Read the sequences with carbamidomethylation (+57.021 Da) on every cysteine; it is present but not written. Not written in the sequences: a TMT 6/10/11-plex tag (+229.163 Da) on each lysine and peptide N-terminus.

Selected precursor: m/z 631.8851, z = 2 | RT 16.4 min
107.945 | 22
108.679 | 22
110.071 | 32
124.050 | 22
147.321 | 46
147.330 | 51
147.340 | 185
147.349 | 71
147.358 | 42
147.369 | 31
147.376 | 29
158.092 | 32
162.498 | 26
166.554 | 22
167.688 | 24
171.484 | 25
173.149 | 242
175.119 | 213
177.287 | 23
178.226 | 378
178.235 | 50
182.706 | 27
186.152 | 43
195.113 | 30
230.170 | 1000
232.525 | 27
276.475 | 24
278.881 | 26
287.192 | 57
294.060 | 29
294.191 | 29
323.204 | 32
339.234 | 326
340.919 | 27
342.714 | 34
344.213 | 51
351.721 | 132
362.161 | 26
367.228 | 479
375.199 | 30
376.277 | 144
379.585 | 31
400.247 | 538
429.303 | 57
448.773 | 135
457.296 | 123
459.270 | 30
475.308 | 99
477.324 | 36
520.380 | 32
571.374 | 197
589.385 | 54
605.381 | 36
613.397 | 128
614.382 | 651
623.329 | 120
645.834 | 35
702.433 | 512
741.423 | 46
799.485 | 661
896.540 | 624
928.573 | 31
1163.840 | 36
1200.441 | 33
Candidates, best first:
- HPPPQTK (0.98)
Monoisotopic mass: 1261.7549 Da
Bonds covered: 6 of 6
Observed mass: 1261.756 Da
Fragment ions:
107.945 | 22 n/a
108.679 | 22 n/a
110.071 | 32 immonium H
124.050 | 22 n/a
147.321 | 46 n/a
147.330 | 51 n/a
147.340 | 185 n/a
147.349 | 71 n/a
147.358 | 42 n/a
147.369 | 31 n/a
147.376 | 29 n/a
158.092 | 32 n/a
162.498 | 26 n/a
166.554 | 22 n/a
167.688 | 24 n/a
171.484 | 25 n/a
173.149 | 242 n/a
175.119 | 213 n/a
177.287 | 23 n/a
178.226 | 378 n/a
178.235 | 50 n/a
182.706 | 27 n/a
186.152 | 43 n/a
195.113 | 30 PP internal
230.170 | 1000 tag ion
232.525 | 27 n/a
276.475 | 24 n/a
278.881 | 26 n/a
287.192 | 57 n/a
294.060 | 29 n/a
294.191 | 29 n/a
323.204 | 32 n/a
339.234 | 326 a1
340.919 | 27 n/a
342.714 | 34 y4-H2O²⁺
344.213 | 51 n/a
351.721 | 132 y4²⁺
362.161 | 26 n/a
367.228 | 479 b1
375.199 | 30 n/a
376.277 | 144 y1
379.585 | 31 n/a
400.247 | 538 y5²⁺
429.303 | 57 n/a
448.773 | 135 y6²⁺
457.296 | 123 n/a
459.270 | 30 n/a
475.308 | 99 n/a
477.324 | 36 y2
520.380 | 32 n/a
571.374 | 197 n/a
589.385 | 54 n/a
605.381 | 36 y3
613.397 | 128 n/a
614.382 | 651 n/a
623.329 | 120 n/a
645.834 | 35 n/a
702.433 | 512 y4
741.423 | 46 n/a
799.485 | 661 y5
896.540 | 624 y6
928.573 | 31 n/a
1163.840 | 36 n/a
1200.441 | 33 n/a

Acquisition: Sample species: Rattus norvegicus. The protease here was trypsin. Acquisition details: instrument Q Exactive, fragmentation HCD.